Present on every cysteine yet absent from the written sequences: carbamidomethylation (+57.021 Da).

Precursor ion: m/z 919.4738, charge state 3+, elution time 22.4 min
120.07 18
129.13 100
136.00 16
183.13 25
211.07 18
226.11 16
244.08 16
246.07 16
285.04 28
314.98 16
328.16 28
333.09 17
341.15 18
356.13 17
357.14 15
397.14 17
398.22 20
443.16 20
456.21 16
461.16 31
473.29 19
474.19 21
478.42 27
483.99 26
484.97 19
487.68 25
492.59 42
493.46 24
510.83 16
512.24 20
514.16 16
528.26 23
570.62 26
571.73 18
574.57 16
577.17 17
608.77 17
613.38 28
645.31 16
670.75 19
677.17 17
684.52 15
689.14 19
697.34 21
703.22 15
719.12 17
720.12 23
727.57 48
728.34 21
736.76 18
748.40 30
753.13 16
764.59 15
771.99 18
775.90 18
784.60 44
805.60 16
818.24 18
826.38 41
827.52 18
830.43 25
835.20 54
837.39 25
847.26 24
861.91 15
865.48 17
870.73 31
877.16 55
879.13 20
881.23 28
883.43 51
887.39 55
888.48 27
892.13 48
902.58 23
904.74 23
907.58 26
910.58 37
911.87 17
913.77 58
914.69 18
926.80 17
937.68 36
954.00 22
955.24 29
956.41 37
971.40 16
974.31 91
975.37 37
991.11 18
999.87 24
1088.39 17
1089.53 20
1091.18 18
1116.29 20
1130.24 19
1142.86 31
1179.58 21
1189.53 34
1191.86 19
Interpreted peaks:
- y_3 +EGK, 333.09
- y_4 +K, 461.16
- y_6 +TD, 677.17
- y_7 +A, 748.40
- y_8 +E, 877.16
- y_9 +P, 974.31
- y_10 +N, 1088.39
- y_11 +T, 1189.53
- y_16^2+, 837.39
- y_17^2+ +V, 887.39
- y_21^2+, 1142.86
- b_4, 473.29
- b_7 +FNL, 847.26
- b_8^2+ +H, 492.59
- b_12^2+, 670.75
- b_14^2+ +NL, 784.60
- b_15^2+ +T, 835.20
- b_16^2+ +N, 892.13
- b_20^2+, 1091.18
- y_1-H2O, 129.13
- y_4-H2O, 443.16
- b_3-H2O, 356.13
- b_13^2+ or b_20^3+, 727.57
- prec-H2O^3+, 913.77
- immonium F, 120.07
- y_9 iso1, 975.37
Top hit: KNMVFNLHVGISNLTNPEATDKEGK - firm, 99%
Modified residues: none
Elemental formula: C119H194N34O39S
Monoisotopic mass: 2755.3963 Da
Measured neutral mass: 2755.400 Da

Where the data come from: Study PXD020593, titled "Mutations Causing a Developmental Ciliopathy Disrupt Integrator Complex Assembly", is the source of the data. Species listed for the study: Drosophila melanogaster and Homo sapiens. Experimental condition: strain: S2. Digestion protease: trypsin. Acquisition was done on Orbitrap Fusion. Expect fragment mass errors of up to 0.5 m/z.